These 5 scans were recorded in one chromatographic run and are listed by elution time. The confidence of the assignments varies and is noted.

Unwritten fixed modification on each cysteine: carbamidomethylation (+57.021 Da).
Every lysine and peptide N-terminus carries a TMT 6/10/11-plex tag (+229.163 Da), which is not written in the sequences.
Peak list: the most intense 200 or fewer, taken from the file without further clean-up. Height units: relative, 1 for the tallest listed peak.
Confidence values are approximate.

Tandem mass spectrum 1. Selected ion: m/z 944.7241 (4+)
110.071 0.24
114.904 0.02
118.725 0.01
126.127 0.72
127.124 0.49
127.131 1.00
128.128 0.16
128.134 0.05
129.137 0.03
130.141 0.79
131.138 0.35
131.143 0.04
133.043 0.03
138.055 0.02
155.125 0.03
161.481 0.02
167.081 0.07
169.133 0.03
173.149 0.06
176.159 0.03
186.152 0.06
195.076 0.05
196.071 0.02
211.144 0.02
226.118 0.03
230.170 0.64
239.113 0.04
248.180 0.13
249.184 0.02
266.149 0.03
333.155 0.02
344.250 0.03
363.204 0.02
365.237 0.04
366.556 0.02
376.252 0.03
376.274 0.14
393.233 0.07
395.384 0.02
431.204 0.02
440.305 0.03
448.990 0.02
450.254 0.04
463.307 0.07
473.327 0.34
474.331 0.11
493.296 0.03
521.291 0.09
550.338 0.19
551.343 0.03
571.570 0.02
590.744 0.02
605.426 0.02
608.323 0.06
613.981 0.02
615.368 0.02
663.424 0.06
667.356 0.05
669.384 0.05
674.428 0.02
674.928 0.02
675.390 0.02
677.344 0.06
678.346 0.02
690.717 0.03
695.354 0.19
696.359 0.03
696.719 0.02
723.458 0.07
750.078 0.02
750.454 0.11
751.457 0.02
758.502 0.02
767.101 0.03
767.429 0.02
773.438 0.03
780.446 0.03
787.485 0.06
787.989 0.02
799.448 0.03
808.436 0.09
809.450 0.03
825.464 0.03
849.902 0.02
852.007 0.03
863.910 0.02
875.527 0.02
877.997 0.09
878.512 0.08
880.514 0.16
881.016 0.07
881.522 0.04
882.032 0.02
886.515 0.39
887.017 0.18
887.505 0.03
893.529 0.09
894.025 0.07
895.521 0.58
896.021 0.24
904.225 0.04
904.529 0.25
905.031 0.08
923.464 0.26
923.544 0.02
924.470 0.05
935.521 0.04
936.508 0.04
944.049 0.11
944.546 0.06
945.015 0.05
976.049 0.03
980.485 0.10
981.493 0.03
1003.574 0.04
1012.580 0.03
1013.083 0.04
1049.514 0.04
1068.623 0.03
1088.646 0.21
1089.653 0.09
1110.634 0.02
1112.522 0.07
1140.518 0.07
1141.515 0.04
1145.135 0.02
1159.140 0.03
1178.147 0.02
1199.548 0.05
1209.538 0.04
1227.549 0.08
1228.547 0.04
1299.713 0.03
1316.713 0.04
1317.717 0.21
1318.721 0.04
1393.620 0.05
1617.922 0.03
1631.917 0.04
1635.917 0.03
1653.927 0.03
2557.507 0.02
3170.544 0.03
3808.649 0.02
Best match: YGASSLN(deam)GCS(ph)PSPVHTM(ox)EQKPLQSLSSK via the M+1 peak
Estimated confidence: 0.90
Mods: deamidation on N7, phosphorylation on S10 and oxidation on M17; Molecular formula: C150[13C]12H264N38[15N]3O55PS2; Calculated monoisotopic mass: 3773.8614 Da; Protein: Ankyrin repeat domain-containing protein 50 (ANKRD50, Q9ULJ7)
Fragment assignments:
H immonium 110.071
tag reporter 126.127
tag reporter 127.124
tag reporter 127.131
tag reporter 128.128
tag reporter 128.134
tag reporter 129.137
tag reporter 130.141
tag reporter 131.138
tag reporter 131.143
C(cam) immonium 133.043
tag ion 230.170
a1+ 365.237
y1+ 376.274
b1+ 393.233
b2+ 450.254
y2+ 463.307
a3+ 493.296
b3+ 521.291
y3+ 550.338
y3+ isotope 551.343
b4+ 608.323
int EQK 615.368
y4+ 663.424
a5+ 667.356
b5-H2O+ 677.344
b5-H2O+ isotope 678.346
b5+ 695.354
b5+ isotope 696.359
y14+++ 696.719
y9++ 723.458
y5+ 750.454
y5+ isotope 751.457
a6+ 780.446
y10++ 787.485
y10++ isotope 787.989
b6+ 808.436
y11++ 852.007
b15-H3PO4++ 863.910
y6+ 878.512
b7+ 923.464
b7+ isotope 924.470
y13-CH4SO++ 944.049
y13-CH4SO++ isotope 944.546
y13++ 976.049
b8+ 980.485
b8+ isotope 981.493
y8+ 1088.646
y8+ isotope 1089.653
a9+ 1112.522
b9+ 1140.518
b9+ isotope 1141.515
b10-H3PO4+ 1209.538
b12-H3PO4+ 1393.620

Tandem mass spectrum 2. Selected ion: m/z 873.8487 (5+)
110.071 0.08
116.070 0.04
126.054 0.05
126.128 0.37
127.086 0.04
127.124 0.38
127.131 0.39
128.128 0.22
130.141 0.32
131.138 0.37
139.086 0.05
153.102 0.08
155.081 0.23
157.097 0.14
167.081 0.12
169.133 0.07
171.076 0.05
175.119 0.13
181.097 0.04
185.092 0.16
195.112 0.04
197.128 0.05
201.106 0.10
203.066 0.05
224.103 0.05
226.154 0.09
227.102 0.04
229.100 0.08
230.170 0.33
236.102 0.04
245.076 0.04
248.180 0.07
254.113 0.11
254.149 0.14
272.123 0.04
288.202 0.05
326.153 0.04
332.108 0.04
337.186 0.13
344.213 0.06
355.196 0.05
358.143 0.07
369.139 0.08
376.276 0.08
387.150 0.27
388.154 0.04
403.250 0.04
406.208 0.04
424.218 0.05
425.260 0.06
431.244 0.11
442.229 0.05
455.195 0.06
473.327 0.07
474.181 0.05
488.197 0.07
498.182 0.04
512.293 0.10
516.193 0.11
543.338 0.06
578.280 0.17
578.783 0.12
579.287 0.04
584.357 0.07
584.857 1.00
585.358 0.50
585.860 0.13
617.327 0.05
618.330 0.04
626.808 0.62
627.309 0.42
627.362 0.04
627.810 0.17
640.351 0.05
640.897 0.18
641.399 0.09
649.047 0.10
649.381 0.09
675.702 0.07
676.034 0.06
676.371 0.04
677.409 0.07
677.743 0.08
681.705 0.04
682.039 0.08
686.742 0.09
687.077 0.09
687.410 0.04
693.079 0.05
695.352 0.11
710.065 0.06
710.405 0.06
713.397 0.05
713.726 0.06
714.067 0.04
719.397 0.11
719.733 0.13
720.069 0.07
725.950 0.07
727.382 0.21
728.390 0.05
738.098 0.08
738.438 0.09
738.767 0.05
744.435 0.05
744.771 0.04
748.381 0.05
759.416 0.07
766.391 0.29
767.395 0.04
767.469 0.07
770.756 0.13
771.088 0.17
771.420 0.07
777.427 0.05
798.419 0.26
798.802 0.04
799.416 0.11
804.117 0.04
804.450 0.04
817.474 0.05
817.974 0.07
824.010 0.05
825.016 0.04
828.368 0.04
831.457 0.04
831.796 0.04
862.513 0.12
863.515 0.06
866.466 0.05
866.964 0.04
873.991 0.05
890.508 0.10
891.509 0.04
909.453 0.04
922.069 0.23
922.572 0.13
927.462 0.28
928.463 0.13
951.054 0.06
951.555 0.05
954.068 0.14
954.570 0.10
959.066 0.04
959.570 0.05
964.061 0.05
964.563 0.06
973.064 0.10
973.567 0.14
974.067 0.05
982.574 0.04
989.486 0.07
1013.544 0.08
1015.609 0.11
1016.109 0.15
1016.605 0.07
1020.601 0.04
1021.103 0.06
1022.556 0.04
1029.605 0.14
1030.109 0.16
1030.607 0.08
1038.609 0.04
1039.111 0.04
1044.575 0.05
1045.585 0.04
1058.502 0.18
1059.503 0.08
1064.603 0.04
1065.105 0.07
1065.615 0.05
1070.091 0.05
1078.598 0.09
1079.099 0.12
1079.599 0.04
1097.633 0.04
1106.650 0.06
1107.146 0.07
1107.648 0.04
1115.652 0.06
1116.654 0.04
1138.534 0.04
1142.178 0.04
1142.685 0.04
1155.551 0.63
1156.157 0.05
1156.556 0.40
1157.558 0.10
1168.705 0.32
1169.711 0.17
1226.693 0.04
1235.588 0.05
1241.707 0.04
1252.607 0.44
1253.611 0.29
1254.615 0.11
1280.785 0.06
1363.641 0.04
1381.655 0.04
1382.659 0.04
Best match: NSPVTKT(ph)PPRDLPTIPGVTSPSSDEPPMEASQSHLR via the M+1 peak
Estimated confidence: 0.90
Mods: phosphorylation on T7; Molecular formula: C179[13C]8H306N49[15N]2O64PS; Calculated monoisotopic mass: 4363.1925 Da; Protein: Eukaryotic translation initiation factor 4E-binding protein 1 (EIF4EBP1, Q13541)
Fragment assignments:
H immonium 110.071
tag reporter 126.128
int PG-CO 127.086
tag reporter 127.124
tag reporter 127.131
tag reporter 128.128
tag reporter 130.141
tag reporter 131.138
int PG 155.081
int GV 157.097
int SP-H2O 167.081
int PV-CO 169.133
y1+ 175.119
int SP 185.092
int PP 195.112
int PV 197.128
int PM-CO 201.106
int SD 203.066
int EP 227.102
int PM 229.100
tag ion 230.170
int DE 245.076
int SPS-H2O 254.113
int PGV 254.149
int SPS 272.123
y2+ 288.202
int PPM 326.153
int SDE 332.108
b1+ 344.213
int PGVT 355.196
int PME 358.143
int PSSD 387.150
int PSSD isotope 388.154
a2+ 403.250
y3+ 425.260
b2+ 431.244
int PGVTS 442.229
int EPPM 455.195
y4+ 512.293
int PSSDE 516.193
b6++ 543.338
y10++ 578.280
y10++ isotope 578.783
y10++ 2nd isotope 579.287
b7-H3PO4++ 584.857
b7-H3PO4++ isotope 585.358
b7-H3PO4++ 2nd isotope 585.860
y11++ 626.808
y11++ isotope 627.309
b4+ 627.362
y11++ 2nd isotope 627.810
y5+ 640.351
int PPRDLP 676.371
b14+++ 681.705
b14+++ isotope 682.039
b15+++ 719.397
b15+++ isotope 719.733
b15+++ 2nd isotope 720.069
y6+ 727.382
y6+ isotope 728.390
b17+++ 770.756
b17+++ isotope 771.088
b17+++ 2nd isotope 771.420
y7+ 798.419
y7+ isotope 799.416
b11-H3PO4++ 817.474
b11-H3PO4++ isotope 817.974
b11++ 866.466
b11++ isotope 866.964
y8-H2O+ 909.453
y8+ 927.462
y8+ isotope 928.463
b14-H3PO4++ 973.064
b14-H3PO4++ isotope 973.567
b14-H3PO4++ 2nd isotope 974.067
b14-NH3++ 1013.544
b15-H3PO4++ 1029.605
b15-H3PO4++ isotope 1030.109
b15-H3PO4++ 2nd isotope 1030.607
y9+ 1058.502
y9+ isotope 1059.503
b15-NH3++ 1070.091
b15++ 1078.598
b15++ isotope 1079.099
b15++ 2nd isotope 1079.599
b17-H3PO4++ 1106.650
b17-H3PO4++ isotope 1107.146
b17-H3PO4++ 2nd isotope 1107.648
y10-NH3+ 1138.534
y10+ 1155.551
y10+ isotope 1156.556
y10+ 2nd isotope 1157.558
b7-H3PO4+ 1168.705
b7-H3PO4+ isotope 1169.711
y11-NH3+ 1235.588
y11+ 1252.607
y11+ isotope 1253.611
y11+ 2nd isotope 1254.615
y12-H2O+ 1363.641
y12+ 1381.655
y12+ isotope 1382.659

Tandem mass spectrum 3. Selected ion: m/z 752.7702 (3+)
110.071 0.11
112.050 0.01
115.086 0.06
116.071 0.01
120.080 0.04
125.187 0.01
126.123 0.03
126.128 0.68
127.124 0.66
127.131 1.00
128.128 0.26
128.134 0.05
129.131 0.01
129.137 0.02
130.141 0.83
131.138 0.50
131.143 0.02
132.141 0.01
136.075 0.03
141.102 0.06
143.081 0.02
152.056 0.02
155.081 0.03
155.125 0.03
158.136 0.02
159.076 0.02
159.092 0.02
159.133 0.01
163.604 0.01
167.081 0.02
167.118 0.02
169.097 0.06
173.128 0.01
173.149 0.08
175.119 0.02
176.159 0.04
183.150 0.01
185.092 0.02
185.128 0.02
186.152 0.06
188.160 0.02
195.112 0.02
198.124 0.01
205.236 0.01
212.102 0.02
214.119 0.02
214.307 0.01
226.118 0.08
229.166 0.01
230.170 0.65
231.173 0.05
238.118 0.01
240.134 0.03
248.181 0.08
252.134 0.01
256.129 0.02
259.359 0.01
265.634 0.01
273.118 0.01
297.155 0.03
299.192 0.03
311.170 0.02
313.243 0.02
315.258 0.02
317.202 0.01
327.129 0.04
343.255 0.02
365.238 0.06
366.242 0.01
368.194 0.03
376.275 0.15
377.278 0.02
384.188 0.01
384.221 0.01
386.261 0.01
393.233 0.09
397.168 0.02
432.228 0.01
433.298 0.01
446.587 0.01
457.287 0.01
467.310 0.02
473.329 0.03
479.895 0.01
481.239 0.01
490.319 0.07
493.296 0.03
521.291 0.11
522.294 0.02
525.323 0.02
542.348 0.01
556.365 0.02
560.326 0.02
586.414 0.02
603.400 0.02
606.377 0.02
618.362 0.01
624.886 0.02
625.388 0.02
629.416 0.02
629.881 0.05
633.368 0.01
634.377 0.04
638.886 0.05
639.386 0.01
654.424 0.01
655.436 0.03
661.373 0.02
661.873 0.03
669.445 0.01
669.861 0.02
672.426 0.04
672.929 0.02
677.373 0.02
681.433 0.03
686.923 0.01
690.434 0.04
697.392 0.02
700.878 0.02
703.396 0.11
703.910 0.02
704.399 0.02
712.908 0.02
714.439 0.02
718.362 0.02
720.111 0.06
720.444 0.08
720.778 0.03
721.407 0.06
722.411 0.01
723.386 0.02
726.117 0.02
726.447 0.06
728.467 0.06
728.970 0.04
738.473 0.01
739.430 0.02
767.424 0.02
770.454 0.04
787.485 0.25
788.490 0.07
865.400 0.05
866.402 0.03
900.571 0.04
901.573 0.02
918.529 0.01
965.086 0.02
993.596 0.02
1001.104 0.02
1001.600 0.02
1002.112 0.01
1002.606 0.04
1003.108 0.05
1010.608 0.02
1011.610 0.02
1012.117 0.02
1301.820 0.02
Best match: YQLS(ph)PTKLPSINK
Estimated confidence: 0.90
Also possible: YQLSPT(ph)KLPSINK (0.10)
These differ only in where the modification sits.
Mods: phosphorylation on S4; Molecular formula: C92[13C]12H174N20[15N]3O29P; Calculated monoisotopic mass: 2255.2899 Da; Protein: Nibrin (NBN, O60934); Specificity: one end was not made by the enzyme
Fragment assignments (best match):
tag reporter 126.123
tag reporter 126.128
tag reporter 127.124
tag reporter 127.131
tag reporter 128.128
tag reporter 128.134
tag reporter 129.131
tag reporter 129.137
tag reporter 130.141
tag reporter 131.138
tag reporter 131.143
tag reporter isotope 132.141
Y immonium 136.075
tag ion 230.170
tag ion isotope 231.173
a1+ 365.238
a1+ isotope 366.242
y1+ 376.275
y1+ isotope 377.278
b1+ 393.233
y2+ 490.319
a2+ 493.296
b2+ 521.291
b2+ isotope 522.294
int PTK 556.365
y3+ 603.400
a3+ 606.377
y7++ 629.416
b7-H3PO4++ 629.881
b3+ 634.377
int KLPS 655.436
int PTKL 669.445
b7-H2O++ 669.861
y4-H2O+ 672.426
y4+ 690.434
b4-H3PO4+ 703.396
b4-H3PO4+ isotope 704.399
parent-H3PO4+++ 720.111
parent-H3PO4+++ isotope 720.444
parent-H3PO4+++ 2nd isotope 720.778
y9++ 728.467
y9++ isotope 728.970
y5-NH3+ 770.454
y5+ 787.485
y5+ isotope 788.490
y6+ 900.571
y6+ isotope 901.573

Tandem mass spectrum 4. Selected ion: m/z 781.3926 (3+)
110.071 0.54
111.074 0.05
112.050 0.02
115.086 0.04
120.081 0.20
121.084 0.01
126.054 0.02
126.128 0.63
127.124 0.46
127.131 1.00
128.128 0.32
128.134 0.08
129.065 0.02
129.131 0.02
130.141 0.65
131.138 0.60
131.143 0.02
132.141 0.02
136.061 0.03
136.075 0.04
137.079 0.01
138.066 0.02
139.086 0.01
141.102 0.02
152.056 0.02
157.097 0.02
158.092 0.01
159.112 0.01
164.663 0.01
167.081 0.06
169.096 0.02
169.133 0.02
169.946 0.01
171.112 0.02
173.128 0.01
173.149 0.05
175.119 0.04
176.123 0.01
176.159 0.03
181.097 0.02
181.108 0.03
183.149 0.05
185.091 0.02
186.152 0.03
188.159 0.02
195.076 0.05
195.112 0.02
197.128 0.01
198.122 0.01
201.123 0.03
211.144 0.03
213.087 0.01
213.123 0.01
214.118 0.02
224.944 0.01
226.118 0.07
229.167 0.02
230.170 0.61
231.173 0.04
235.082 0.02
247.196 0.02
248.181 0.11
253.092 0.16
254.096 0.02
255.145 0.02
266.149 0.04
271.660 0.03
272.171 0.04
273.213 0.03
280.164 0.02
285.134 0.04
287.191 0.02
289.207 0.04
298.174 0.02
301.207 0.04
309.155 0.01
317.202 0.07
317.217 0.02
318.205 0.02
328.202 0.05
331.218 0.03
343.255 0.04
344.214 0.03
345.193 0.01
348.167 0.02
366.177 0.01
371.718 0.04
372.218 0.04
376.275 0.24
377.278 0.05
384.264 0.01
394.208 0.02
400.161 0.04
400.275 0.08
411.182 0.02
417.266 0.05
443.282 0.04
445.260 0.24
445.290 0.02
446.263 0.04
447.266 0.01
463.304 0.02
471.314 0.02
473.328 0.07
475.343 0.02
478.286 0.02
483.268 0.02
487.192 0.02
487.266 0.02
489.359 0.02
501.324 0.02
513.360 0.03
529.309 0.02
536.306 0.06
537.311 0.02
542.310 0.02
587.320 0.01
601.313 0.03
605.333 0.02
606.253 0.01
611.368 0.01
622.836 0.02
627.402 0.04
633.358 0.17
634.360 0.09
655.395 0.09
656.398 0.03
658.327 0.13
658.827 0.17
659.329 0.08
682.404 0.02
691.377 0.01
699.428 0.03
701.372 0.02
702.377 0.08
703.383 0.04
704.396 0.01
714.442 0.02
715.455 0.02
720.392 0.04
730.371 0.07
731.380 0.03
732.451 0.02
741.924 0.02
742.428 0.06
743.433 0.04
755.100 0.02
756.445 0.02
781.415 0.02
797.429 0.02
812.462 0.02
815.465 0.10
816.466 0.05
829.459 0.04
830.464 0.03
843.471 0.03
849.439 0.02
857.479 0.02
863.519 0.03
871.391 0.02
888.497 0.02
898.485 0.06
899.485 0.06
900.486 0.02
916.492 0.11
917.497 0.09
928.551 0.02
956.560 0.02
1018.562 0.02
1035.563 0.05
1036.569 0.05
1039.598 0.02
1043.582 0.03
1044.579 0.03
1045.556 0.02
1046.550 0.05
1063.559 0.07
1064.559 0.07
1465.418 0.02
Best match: SQPLSSSFHDILS(ph)PCK via the M+1 peak
Estimated confidence: 0.99
Mods: phosphorylation on S13; Molecular formula: C94[13C]8H164N23[15N]2O33PS; Calculated monoisotopic mass: 2340.1591 Da; Protein: Protein LIAT1 (LIAT1, Q6ZQX7)
Fragment assignments:
H immonium 110.071
H immonium isotope 111.074
F immonium 120.081
F immonium isotope 121.084
tag reporter 126.128
tag reporter 127.124
tag reporter 127.131
tag reporter 128.128
tag reporter 128.134
tag reporter 129.131
tag reporter 130.141
tag reporter 131.138
tag reporter 131.143
tag reporter isotope 132.141
int LS-CO 173.128
int PL-CO 183.149
int QP-CO 198.122
int LS 201.123
int PL 211.144
int QP 226.118
tag ion 230.170
tag ion isotope 231.173
int HD 253.092
int HD isotope 254.096
int PLS-H2O 280.164
int FH 285.134
a1+ 289.207
int PLS 298.174
b1+ 317.202
b1+ isotope 318.205
int HDI 366.177
y1+ 376.275
y1+ isotope 377.278
int FHD 400.161
a2+ 417.266
b2+ 445.260
b2+ isotope 446.263
b2+ 2nd isotope 447.266
int SFHD 487.192
y2+ 536.306
y2+ isotope 537.311
b3+ 542.310
a4+ 627.402
y3+ 633.358
y3+ isotope 634.360
b4+ 655.395
b4+ isotope 656.398
b10++ 658.327
b10++ isotope 658.827
b10++ 2nd isotope 659.329
y4-H3PO4+ 702.377
y4-H3PO4+ isotope 703.383
b5+ 742.428
b5+ isotope 743.433
y5-H3PO4+ 815.465
y5-H3PO4+ isotope 816.466
b6+ 829.459
b6+ isotope 830.464
a7+ 888.497
b7-H2O+ 898.485
b7-H2O+ isotope 899.485
b7-H2O+ 2nd isotope 900.486
b7+ 916.492
b7+ isotope 917.497
y6-H3PO4+ 928.551
a8+ 1035.563
a8+ isotope 1036.569
y7-H3PO4+ 1043.582
y7-H3PO4+ isotope 1044.579
b8-H2O+ 1045.556
b8-H2O+ isotope 1046.550
b8+ 1063.559
b8+ isotope 1064.559

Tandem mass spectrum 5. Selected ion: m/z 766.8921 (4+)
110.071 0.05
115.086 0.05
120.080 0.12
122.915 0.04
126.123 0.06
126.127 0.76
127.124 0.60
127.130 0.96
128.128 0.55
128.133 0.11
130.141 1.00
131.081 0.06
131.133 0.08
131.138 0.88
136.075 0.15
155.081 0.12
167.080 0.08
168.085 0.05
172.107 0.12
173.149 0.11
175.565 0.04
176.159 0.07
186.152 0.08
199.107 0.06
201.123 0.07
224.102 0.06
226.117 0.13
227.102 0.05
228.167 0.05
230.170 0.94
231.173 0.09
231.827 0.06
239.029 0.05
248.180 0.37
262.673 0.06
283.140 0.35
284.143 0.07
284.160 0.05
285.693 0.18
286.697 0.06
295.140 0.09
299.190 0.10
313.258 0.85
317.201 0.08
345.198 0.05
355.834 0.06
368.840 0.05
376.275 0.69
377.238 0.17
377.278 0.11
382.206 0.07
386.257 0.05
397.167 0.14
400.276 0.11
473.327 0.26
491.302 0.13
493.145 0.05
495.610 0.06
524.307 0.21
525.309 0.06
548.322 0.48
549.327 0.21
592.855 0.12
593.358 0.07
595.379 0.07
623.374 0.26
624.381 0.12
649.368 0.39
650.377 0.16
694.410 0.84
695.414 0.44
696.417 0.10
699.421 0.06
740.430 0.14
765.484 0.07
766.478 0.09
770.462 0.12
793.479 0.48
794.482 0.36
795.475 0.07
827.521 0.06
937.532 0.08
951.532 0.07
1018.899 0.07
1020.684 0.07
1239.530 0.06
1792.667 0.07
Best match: FFVAVPGQVIS(ph)PQSSSSGTDLTGDK via the M+2 peak
Estimated confidence: 0.50
Also possible: FFVAVPGQVISPQS(ph)SSSGTDLTGDK via the M+2 peak (0.05); FFVAVPGQVISPQSSS(ph)SGTDLTGDK via the M+2 peak (0.05); FFVAVPGQVISPQSS(ph)SSGTDLTGDK via the M+2 peak (0.05)
These differ only in where the modification sits.
Fragment assignments (best match):
F immonium 120.080
tag reporter 126.123
tag reporter 126.127
tag reporter 127.124
tag reporter 127.130
tag reporter 128.128
tag reporter 128.133
tag reporter 130.141
tag reporter 131.133
tag reporter 131.138
tag ion 230.170
tag ion isotope 231.173
int PGQ 283.140
int PGQ isotope 284.143
y1+ 376.275
b1+ 377.238
y1+ isotope 377.278
int VPGQ 382.206
y2+ 491.302
b2+ 524.307
b2+ isotope 525.309
y3+ 548.322
y3+ isotope 549.327
a3+ 595.379
b3+ 623.374
b3+ isotope 624.381
y4+ 649.368
y4+ isotope 650.377
b4+ 694.410
b4+ isotope 695.414
b4+ 2nd isotope 696.417
a5+ 765.484
b5+ 793.479
b5+ isotope 794.482

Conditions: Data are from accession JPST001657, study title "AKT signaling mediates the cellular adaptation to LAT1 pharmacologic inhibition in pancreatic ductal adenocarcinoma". The sample material stems from Homo sapiens. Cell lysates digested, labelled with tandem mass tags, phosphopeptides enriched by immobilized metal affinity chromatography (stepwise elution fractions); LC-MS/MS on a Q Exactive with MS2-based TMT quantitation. Proteins were subjected to digestion with trypsin. Instrument used: Q Exactive.